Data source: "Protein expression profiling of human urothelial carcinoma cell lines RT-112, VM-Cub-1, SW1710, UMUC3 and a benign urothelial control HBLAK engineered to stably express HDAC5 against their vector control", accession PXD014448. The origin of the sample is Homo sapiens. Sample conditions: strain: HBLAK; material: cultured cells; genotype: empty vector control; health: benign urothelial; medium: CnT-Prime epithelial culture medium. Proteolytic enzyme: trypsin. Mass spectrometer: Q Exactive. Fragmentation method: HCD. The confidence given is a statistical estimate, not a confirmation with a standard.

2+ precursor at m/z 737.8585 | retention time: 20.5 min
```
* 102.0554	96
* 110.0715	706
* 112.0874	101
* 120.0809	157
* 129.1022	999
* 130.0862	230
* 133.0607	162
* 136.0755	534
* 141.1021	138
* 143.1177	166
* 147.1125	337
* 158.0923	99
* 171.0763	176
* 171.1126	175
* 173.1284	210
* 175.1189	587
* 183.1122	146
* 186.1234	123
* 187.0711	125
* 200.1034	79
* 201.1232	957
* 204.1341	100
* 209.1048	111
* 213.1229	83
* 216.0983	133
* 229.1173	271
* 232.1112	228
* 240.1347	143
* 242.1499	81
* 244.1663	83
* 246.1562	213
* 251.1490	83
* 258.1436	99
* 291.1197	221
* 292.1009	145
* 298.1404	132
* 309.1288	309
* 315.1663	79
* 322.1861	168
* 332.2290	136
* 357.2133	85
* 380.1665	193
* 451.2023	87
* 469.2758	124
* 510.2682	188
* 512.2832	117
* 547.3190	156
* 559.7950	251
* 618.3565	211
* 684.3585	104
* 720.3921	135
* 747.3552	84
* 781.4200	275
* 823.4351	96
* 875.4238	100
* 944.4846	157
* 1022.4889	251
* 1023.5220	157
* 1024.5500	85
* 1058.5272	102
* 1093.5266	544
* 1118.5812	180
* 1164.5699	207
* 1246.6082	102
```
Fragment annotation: 147.1125 -> y1 +K, 332.2290 -> y2 +K[Carbamidomethyl], 547.3190 -> y4 +SQ, 618.3565 -> y5 +A, 781.4200 -> y6 +Y, 944.4846 -> y7 +Y, 1058.5272 -> y8 +N, 1246.6082 -> y10 +ST, 229.1173 -> b2 +DI, 129.1022 -> y1-H2O, 130.0862 -> y1-NH3, 298.1404 -> b3-H2O, 201.1232 -> a2, 136.0755 -> immonium Y
Plausible peptides:
- DISTNYYASQK[Carbamidomethyl]K | fair, 75%
Precursor neutral mass: 1473.702 Da